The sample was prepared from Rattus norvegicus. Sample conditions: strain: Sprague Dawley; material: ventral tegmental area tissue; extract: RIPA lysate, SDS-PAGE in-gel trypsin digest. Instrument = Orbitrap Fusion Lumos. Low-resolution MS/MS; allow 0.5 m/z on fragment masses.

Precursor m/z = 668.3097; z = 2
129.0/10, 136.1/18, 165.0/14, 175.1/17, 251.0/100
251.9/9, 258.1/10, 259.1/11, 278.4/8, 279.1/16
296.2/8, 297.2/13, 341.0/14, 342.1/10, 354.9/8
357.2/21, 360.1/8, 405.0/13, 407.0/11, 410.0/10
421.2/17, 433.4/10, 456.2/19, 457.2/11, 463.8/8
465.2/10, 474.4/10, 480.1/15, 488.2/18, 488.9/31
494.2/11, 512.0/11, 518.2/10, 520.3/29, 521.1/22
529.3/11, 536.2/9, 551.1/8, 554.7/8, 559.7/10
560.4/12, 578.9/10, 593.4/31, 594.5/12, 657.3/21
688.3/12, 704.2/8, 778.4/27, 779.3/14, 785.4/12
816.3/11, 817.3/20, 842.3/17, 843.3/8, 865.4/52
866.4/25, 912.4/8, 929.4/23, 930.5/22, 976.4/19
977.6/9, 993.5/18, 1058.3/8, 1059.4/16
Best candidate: DYQSGQHVM(ox)VR
Confidence: 99%
Mods: oxidation on M9 | Elemental formula: C55H86N18O19S | Monoisotopic mass: 1334.6037 Da | Mass error: +0.8 ppm | Cleavages seen: 8 of 10 | Protein match: Vesicle-fusing ATPase (Nsf, Q9QUL6) | Residues: 28-38 | Taxon: Rattus norvegicus
Interpreted peaks: immonium Y = 136.1, y1 = 175.1, a2 = 251.0, b2 = 279.1, b3 = 407.0, y3 = 421.2, y8++ = 465.2, b4 = 494.2, y4 = 520.3, y9++ = 529.3, b5 = 551.1, y5 = 657.3, y6 = 785.4, b7 = 816.3, y7 = 842.3, y7 iso1 = 843.3, y8-NH3 = 912.4, y8 = 929.4